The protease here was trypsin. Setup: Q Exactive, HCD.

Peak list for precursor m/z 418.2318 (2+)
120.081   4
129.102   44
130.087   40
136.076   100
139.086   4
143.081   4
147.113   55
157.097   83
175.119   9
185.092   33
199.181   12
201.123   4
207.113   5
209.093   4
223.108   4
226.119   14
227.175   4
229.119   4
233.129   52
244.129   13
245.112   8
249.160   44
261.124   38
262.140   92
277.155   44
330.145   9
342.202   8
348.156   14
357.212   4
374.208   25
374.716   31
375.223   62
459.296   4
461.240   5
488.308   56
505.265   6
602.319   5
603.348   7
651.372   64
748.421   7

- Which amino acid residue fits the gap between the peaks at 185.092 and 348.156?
  Between the peaks lies a gap of 163.064, matching tyrosine (Y), for which the residue mass is 163.063.

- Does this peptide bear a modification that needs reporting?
  Nope.

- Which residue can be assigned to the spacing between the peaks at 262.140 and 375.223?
  Peak-to-peak difference 113.083; matches leucine or isoleucine (L/I), residue mass 113.084.

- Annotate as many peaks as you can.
  147.113 = y1 +K | 262.140 = y2 +D | 375.223 = y3 +I | 488.308 = y4 +L | 651.372 = y5 +Y | 748.421 = y6 +P | 374.716 = y6(2+) | 185.092 = b2 +SP | 348.156 = b3 +Y | 461.240 = b4 +L | 129.102 = y1-H2O | 130.087 = y1-NH3 | 244.129 = y2-H2O | 245.112 = y2-NH3 | 357.212 = y3-H2O | 330.145 = b3-H2O | 157.097 = a2 | 199.181 = internal LI-CO | 201.123 = internal ID-CO | 227.175 = internal LI | 229.119 = internal ID | 233.129 = internal PY-CO | 249.160 = internal YL-CO | 261.124 = internal PY | 277.155 = internal YL | 342.202 = internal LID | 374.208 = internal PYL | 505.265 = internal YLID | 602.319 = internal PYLID | 136.076 = imm Y

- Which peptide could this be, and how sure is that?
  SPYLIDK
Conf.: 0.99

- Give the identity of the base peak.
  Identity of m/z 136.076: imm Y - the immonium ion of tyrosine.